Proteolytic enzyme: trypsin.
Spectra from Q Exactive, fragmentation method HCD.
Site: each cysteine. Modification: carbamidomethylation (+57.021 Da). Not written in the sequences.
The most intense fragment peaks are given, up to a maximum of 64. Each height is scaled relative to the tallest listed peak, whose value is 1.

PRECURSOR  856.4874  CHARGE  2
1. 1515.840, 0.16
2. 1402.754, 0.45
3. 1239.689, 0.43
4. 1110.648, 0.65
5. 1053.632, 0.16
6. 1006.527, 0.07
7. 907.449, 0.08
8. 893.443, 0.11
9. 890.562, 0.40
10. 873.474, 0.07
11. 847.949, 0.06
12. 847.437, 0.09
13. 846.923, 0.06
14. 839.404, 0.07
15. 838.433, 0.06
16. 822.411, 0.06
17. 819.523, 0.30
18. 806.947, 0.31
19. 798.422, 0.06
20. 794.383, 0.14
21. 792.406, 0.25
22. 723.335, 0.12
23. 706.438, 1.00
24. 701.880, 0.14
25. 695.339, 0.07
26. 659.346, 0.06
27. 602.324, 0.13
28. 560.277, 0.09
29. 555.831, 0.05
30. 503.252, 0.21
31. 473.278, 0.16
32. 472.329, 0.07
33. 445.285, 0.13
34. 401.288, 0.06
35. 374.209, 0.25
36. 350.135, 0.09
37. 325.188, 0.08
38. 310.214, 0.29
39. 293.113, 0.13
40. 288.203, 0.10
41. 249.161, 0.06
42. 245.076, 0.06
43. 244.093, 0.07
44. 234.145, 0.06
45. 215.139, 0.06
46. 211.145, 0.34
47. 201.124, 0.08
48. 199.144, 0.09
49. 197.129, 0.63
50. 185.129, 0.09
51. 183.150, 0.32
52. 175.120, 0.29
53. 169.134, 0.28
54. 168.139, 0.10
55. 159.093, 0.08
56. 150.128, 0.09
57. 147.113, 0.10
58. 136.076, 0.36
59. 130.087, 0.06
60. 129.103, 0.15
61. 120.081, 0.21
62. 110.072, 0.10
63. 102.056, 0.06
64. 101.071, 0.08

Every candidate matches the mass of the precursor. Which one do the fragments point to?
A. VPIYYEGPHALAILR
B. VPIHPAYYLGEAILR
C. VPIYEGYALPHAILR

Answer C: VPIYEGYALPHAILR. Tally of matched b and y ions: 14 for A, 10 for B and 23 for C.

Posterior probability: 99%
Fragment matches: 102.056 is E immonium; 110.072 is H immonium; 136.076 is Y immonium; 169.134 is a2; 175.120 is y1; 183.150 is PI-CO internal; 185.129 is AL internal; 197.129 is b2; 211.145 is PI internal; 288.203 is y2; 293.113 is YE internal; 310.214 is b3; 350.135 is YEG internal; 374.209 is PIY internal; 401.288 is y3; 445.285 is a4; 472.329 is y4; 473.278 is b4; 503.252 is PIYE internal; 555.831 is y10^2; 560.277 is PIYEG internal; 602.324 is b5; 659.346 is b6; 701.880 is y12^2; 706.438 is y6; 723.335 is PIYEGY internal; 806.947 is y14^2; 819.523 is y7; 822.411 is b7; 890.562 is y8; 893.443 is b8; 1006.527 is b9; 1053.632 is y9; 1110.648 is y10; 1239.689 is y11; 1402.754 is y12; 1515.840 is y13